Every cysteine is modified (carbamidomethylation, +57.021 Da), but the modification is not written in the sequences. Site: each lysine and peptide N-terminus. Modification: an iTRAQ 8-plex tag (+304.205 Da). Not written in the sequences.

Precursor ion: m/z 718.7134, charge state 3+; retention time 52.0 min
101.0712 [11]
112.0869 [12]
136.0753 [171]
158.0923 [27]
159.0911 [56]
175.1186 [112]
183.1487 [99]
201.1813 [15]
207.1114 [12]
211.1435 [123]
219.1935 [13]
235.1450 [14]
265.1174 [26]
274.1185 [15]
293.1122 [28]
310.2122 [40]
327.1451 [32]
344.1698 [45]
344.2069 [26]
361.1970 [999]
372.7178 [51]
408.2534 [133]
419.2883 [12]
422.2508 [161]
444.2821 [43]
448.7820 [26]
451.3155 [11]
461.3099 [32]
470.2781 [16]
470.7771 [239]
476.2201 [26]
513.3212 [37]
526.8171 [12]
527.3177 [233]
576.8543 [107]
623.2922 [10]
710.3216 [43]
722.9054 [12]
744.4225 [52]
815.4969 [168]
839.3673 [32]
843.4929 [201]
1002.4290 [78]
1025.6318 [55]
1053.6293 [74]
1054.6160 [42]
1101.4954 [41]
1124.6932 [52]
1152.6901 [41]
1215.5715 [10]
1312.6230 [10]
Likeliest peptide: RPEGVPLVYESFN(deam)WR
Assignment confidence: almost certain, 99%
Also possible: none close
PTMs: deamidation on N13
Formula: C93[13C]7H148N25[15N]O27
Precursor mass error: -1.3 ppm
Share of listed intensity explained: 87%
Backbone bonds with an ion: 13 of 14
Order not shown by the fragments: P2-E3
Assignments: y1 +R 175.1186, y2 +W 361.1970, y3 +N(deam) 476.2201, y4 +F 623.2922, y5 +S 710.3216, y6 +E 839.3673, y7 +Y 1002.4290, y8 +V 1101.4954, b1 +R 461.3099, b3^2 +PE 344.2069, b4 +G 744.4225, b4^2 372.7178, b5 +V 843.4929, b5^2 422.2508, b6^2 +P 470.7771, b7 +L 1053.6293, b7^2 527.3177, b8 +V 1152.6901, b8^2 576.8543, b10^2 +YE 722.9054, y1-NH3 158.0923, y2-NH3 344.1698, a5 815.4969, a7 1025.6318, internal-PL-CO 183.1487, internal-PL 211.1435, internal-YE-CO 265.1174, internal-YE 293.1122, internal-VPL 310.2122, Imm-R-NH3 112.0869, Imm-Y 136.0753, Imm-W 159.0911

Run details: Organism of origin: Ctenopharyngodon idella. Cleavage enzyme: trypsin. Tandem mass spectra were obtained on Q Exactive.